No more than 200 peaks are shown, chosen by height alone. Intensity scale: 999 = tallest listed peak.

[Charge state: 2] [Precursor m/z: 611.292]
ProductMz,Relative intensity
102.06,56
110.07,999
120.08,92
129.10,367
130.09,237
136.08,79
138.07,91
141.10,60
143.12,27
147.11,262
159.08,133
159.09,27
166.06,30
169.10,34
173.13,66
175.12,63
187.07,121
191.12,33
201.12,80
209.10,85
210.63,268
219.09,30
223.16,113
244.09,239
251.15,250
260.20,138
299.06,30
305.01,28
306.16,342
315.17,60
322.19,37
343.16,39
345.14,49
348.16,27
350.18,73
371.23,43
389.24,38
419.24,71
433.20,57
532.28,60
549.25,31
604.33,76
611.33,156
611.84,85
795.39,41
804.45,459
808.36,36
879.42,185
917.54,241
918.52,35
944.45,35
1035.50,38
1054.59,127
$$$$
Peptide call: DAGVAFEVNGDK
Confidence: almost certain, 99%
Formula: C52H80N14O20; Theoretical neutral mass: 1220.5673 Da; Bond coverage: 6 of 11; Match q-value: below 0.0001; Source protein: Putative cysteine desulfurase IscS 1 (iscS1, O34599); Position in protein: 277-288
Identified fragments:
ion	m/z
y1-H2O	129.10
y1	147.11
b3	244.09
y1-NH3	130.09
y8	879.42
a2	159.08
b2	187.07
immonium F	120.08
y5	532.28
a4	315.17
y4	433.20
immonium E	102.06
b4	343.16
y10	1035.50
internal AFE	348.16

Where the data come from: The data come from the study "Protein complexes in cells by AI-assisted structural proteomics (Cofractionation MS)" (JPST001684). The sample analysed here came from Bacillus subtilis subsp. subtilis str. 168. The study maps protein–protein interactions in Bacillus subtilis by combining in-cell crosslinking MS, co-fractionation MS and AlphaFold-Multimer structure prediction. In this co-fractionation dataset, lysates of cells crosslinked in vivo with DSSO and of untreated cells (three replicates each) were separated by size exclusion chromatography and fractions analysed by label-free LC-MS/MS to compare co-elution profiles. Sample conditions: strain: 168. Digestion protease: trypsin. MS/MS acquired on Q Exactive.